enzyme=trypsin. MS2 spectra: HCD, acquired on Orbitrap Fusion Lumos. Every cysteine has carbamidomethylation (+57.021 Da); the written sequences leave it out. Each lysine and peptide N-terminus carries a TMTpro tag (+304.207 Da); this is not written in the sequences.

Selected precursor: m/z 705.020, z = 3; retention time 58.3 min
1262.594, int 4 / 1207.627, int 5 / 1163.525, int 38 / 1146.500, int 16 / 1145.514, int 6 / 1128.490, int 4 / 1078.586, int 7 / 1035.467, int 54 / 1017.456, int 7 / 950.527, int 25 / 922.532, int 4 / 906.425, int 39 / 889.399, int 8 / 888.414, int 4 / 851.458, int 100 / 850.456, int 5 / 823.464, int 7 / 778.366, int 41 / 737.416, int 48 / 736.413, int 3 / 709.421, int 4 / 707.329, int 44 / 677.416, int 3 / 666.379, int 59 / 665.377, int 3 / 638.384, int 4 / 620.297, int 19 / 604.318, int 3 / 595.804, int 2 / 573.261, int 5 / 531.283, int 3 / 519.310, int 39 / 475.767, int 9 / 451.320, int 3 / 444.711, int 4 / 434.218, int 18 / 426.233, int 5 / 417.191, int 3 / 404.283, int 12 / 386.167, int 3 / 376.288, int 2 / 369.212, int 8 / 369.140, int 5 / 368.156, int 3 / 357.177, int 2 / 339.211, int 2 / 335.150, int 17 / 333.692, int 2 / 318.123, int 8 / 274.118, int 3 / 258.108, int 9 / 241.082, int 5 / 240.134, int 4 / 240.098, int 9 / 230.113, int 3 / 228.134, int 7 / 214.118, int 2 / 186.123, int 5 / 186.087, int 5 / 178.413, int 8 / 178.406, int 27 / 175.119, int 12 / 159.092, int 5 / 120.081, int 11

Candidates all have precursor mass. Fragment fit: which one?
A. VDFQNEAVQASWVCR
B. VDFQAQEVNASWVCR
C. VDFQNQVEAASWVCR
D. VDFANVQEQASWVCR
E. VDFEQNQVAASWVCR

D, which is VDFANVQEQASWVCR.

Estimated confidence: 99%
Peak identities: imm. F (120.081), imm. W (159.092), y1 (175.119), internal AN (186.087), internal NV-CO (186.123), internal NV (214.118), internal VQ (228.134), internal QE-CO (230.113), internal QE-H2O (240.098), internal QE (258.108), internal SW (274.118), y2-NH3 (318.123), y2 (335.150), internal VQE (357.177), internal QEQ-H2O (368.156), a1 (376.288), internal QEQ (386.167), b1 (404.283), y3-NH3 (417.191), y3 (434.218), y7-H2O²⁺ (444.711), b2 (519.310), y9-H2O²⁺ (573.261), y4 (620.297), a3 (638.384), b3 (666.379), y5 (707.329), a4 (709.421), b4 (737.416), y6 (778.366), a5 (823.464), b5 (851.458), y7-H2O (888.414), y7-NH3 (889.399), y7 (906.425), a6 (922.532), b6 (950.527), y8-H2O (1017.456), y8 (1035.467), b7 (1078.586), y9-H2O (1145.514), y9-NH3 (1146.500), y9 (1163.525), b8 (1207.627), y10 (1262.594)